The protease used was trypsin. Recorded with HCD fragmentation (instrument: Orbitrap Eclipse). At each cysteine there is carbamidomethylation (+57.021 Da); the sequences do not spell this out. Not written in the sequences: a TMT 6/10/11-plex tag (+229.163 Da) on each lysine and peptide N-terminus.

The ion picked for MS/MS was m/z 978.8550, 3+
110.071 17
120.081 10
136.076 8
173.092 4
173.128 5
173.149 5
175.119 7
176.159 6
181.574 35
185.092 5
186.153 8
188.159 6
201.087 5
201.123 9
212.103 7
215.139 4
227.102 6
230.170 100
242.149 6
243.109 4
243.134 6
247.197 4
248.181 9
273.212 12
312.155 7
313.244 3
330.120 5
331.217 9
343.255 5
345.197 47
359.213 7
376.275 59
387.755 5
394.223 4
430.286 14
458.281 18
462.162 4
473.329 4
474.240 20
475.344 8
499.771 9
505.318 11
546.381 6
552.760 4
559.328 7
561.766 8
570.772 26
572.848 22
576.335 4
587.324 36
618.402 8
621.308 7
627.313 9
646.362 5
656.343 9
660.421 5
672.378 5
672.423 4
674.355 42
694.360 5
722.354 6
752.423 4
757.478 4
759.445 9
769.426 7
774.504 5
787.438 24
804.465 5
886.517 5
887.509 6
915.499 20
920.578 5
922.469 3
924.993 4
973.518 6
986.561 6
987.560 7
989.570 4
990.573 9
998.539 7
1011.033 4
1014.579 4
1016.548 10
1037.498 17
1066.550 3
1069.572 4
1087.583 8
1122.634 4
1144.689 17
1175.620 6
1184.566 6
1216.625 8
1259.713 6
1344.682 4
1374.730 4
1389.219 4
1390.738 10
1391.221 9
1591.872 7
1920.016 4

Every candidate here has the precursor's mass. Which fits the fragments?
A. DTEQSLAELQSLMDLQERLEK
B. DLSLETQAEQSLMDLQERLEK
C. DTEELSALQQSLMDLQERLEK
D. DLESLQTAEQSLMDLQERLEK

D

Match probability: 0.99
Annotated peaks: internal-TA = 173.092 | internal-SL-CO = 173.128 | internal-AE = 201.087 | internal-SL = 201.123 | internal-LE-CO = 215.139 | whole tag = 230.170 | internal-LQ = 242.149 | internal-LE = 243.134 | b1 = 345.197 | y1 = 376.275 | y4(2+) = 387.755 | a2 = 430.286 | b2 = 458.281 | y2 = 505.318 | a3 = 559.328 | y7(2+) = 572.848 | b3 = 587.324 | y3 = 618.402 | a4 = 646.362 | b4-H2O = 656.343 | b4 = 674.355 | y10(2+) = 752.423 | y4-NH3 = 757.478 | a5 = 759.445 | b5-H2O = 769.426 | y4 = 774.504 | b5 = 787.438 | y5-NH3 = 886.517 | a6 = 887.509 | b6 = 915.499 | b7-H2O = 998.539 | y6-NH3 = 1014.579 | b7 = 1016.548 | b8-H2O = 1069.572 | b8 = 1087.583 | y7 = 1144.689 | b9 = 1216.625 | y8 = 1259.713 | b10 = 1344.682